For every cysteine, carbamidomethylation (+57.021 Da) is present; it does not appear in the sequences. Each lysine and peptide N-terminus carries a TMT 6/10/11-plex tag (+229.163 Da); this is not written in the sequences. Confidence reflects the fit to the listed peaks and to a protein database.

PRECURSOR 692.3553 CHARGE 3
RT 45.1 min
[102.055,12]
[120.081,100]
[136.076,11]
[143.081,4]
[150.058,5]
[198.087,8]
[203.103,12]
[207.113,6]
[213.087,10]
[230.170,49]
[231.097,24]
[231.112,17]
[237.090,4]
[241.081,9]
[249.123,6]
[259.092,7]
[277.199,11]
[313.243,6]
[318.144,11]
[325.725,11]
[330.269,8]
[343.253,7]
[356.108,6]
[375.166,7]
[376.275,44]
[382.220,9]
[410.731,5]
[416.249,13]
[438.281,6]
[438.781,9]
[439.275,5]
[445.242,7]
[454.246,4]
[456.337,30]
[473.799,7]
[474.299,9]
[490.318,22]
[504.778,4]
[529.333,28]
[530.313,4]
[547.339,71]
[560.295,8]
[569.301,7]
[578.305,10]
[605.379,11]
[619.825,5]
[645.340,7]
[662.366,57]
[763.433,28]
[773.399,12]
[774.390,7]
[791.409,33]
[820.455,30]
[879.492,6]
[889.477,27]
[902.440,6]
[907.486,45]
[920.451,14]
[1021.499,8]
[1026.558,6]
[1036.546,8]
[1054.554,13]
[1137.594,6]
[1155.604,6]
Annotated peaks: 376.275 y1, 490.318 y2, 547.339 y3, 662.366 y4, 791.409 y5, 920.451 y6, 1021.499 y7, 416.249 b1, 529.333 b2, 763.433 b4, 820.455 b5, 907.486 b6, 1054.554 b7, 1155.604 b8, 530.313 y3-NH3, 645.340 y4-NH3, 773.399 y5-H2O, 902.440 y6-H2O, 889.477 b6-H2O, 1036.546 b7-H2O, 1137.594 b8-H2O, 879.492 a6, 1026.558 a7, 203.103 internal TE-CO, 213.087 internal TE-H2O, 231.097 internal TE, 231.112 internal FT-H2O, 241.081 internal EE-H2O, 249.123 internal FT, 259.092 internal EE, 102.055 imm E, 120.081 imm F, 136.076 imm Y, 230.170 whole tag
Top candidate: WLYAGSFTEEDGNK (0.99)
PTMs: only the fixed ones; Molecular formula: C89[13C]8H141N19[15N]2O29; Explained intensity: 76%; Bonds covered: 12 of 13; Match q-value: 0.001; Protein: Formate dehydrogenase-N subunit alpha (fdnG, A0ABX6NIA5); Location: 721-734; Taxon: Oceanidesulfovibrio marinus; Specificity: one end was not made by the enzyme; Order not shown by the fragments: Y3-A4

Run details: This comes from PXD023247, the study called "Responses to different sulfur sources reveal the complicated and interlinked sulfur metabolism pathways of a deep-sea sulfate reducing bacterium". Species of origin: Oceanidesulfovibrio marinus. Enzyme used for proteolysis: trypsin. How were the spectra acquired? On Q Exactive Plus, using HCD.